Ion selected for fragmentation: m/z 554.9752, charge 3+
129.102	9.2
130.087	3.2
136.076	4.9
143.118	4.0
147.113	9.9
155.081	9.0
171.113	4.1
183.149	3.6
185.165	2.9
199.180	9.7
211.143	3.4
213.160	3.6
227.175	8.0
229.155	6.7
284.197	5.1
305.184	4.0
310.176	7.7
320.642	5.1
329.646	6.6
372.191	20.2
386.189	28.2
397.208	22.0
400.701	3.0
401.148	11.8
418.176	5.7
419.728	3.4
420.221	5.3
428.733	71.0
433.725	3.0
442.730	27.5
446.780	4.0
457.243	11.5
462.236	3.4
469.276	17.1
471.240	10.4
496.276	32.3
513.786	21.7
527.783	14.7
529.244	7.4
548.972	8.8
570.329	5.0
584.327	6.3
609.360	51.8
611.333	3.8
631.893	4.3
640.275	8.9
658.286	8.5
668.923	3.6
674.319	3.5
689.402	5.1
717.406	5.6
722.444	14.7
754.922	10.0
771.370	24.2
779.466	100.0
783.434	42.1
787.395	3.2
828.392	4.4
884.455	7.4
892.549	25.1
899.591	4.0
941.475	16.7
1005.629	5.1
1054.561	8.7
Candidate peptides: {"PGMDKELLGILVSYK": "99%"}
Modifications: none
Calculated monoisotopic mass: 1661.9062 Da
Error: -1.5 ppm
Residues the ladder does not order: none
Fragment annotation: 779.466 is y7; 609.360 is y5; 783.434 is y14^2; 496.276 is y4; 386.189 is b7^2; 442.730 is b8^2; 892.549 is y8; 771.370 is b7; 397.208 is y3; 941.475 is b9; 527.783 is b10^2; 722.444 is y6; 401.148 is b4; 471.240 is b9^2; 754.922 is y13^2; 147.113 is y1; 199.180 is internal LL-28; 129.102 is y1-18; 155.081 is b2; 640.275 is b6-18; 548.972 is prec-18^3; 1054.561 is b10; 658.286 is b6; 227.175 is internal LL; 310.176 is y2; 884.455 is b8; 529.244 is b5; 329.646 is b6^2; 584.327 is b11^2; 1005.629 is y9; 320.642 is b6-18^2; 284.197 is internal LLG; 689.402 is y12^2; 136.076 is immonium Y; 631.893 is y11^2; 171.113 is internal LG; 446.780 is y8^2; 143.118 is internal LG-28; 305.184 is y5^2; 213.160 is internal LV; 462.236 is b9-18^2; 130.087 is y1-17; 433.725 is b8-18^2; 185.165 is internal LV-28

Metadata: Conditions of this sample: run type: standard. Fragmentation mode: HCD. Source: synthetic peptides.